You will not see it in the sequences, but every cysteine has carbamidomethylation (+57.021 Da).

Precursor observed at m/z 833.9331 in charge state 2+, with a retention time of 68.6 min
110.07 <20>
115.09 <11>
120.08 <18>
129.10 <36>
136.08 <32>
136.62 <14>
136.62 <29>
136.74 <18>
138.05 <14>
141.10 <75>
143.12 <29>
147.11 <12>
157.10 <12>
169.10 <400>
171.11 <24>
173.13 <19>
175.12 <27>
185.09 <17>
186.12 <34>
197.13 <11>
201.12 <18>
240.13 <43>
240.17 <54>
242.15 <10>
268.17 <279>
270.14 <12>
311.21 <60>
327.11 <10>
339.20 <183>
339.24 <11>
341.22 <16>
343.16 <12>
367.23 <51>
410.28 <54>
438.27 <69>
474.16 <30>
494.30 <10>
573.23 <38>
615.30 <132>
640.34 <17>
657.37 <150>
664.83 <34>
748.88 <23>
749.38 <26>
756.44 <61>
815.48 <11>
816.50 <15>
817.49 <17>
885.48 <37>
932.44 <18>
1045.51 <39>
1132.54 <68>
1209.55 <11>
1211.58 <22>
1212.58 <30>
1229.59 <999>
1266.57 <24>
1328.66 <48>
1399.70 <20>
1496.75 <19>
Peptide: VAPAVPSCEVPNSALR [99%]
Mods: only the fixed ones; Chemical formula: C71H119N21O23S; Precursor error: +0.5 ppm; Matched intensity: 86%; Bonds covered: 10 of 15; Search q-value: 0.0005; Protein's organism: Bos taurus; Observed mass: 1665.852 Da; Specificity: one end was not made by the enzyme
Matched peaks:
141.10 → AP-CO internal
143.12 → a2+
157.10 → PS-CO internal
169.10 → AP internal
171.11 → b2+
175.12 → y1+
185.09 → PS internal
197.13 → VP internal
240.13 → APA internal
240.17 → a3+
268.17 → b3+
311.21 → a4+
339.20 → b4+
410.28 → a5+
438.27 → b5+
474.16 → PSCE internal
573.23 → PSCEV internal
615.30 → y11++
640.34 → y6-NH3+
657.37 → y6+
664.83 → y12++
748.88 → y14++
749.38 → y14++ isotope
756.44 → y7+
885.48 → y8+
1045.51 → y9+
1132.54 → y10+
1211.58 → y11-H2O+
1212.58 → y11-H2O+ isotope
1229.59 → y11+
1328.66 → y12+
1399.70 → y13+
1496.75 → y14+

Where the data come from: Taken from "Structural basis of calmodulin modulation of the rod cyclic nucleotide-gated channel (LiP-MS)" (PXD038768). The sample was sourced from Bos taurus. Sample conditions: material: rod outer segment membranes. For digestion, trypsin was used. Acquisition details: instrument Orbitrap Exploris 480, fragmentation HCD.